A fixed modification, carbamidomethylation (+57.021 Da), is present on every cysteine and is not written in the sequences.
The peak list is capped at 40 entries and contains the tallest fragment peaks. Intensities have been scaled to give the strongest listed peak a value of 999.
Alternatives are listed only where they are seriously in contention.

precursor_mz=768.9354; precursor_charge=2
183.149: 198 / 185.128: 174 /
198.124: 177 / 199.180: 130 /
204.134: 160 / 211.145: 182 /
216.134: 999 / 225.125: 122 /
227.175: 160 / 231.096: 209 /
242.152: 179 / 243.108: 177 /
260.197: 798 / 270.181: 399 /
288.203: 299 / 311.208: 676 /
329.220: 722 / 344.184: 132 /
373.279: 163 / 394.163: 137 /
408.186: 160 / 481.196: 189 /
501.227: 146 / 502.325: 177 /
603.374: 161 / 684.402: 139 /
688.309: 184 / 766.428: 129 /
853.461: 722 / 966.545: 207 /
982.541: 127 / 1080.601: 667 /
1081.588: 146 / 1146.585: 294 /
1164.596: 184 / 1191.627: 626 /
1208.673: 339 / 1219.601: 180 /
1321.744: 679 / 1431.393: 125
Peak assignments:
b2 216.134
y2 260.197
y7 853.461
b3 329.220
y11 1321.744
b3-18 311.208
y9 1080.601
y10-17 1191.627
y10 1208.673
b10-18 1146.585
internal TE 231.096
y8 966.545
internal SYTE 481.196
b10 1164.596
internal LQ 242.152
internal QN 243.108
b2-18 198.124
y4 502.325
y3 373.279
y5 603.374
internal IL 227.175
b6 684.402
internal YTE 394.163
internal TEI 344.184
internal IL-28 199.180
y6 766.428
Putative peptide: SKLQNLSYTEILK
Confidence: secure
Modifications: none
Formula: C69H117N17O22
Error: +0.2 ppm
Explained intensity: 78%
Bonds covered: 10 of 12
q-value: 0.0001
Organism: Homo sapiens
Measured neutral mass: 1535.856 Da
Residues the ladder does not order: S1-K2, L12-K13

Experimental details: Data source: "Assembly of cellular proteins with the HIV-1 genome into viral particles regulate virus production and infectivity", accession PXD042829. Sample origin: Homo sapiens. Sample details: strain: SupT1; material: Flag immunoprecipitate from cell lysate. Proteolytic enzyme: trypsin. These spectra were measured on Q Exactive. These are deconvoluted peaks, so an ion of higher charge, the precursor included, can appear at its 1+ m/z.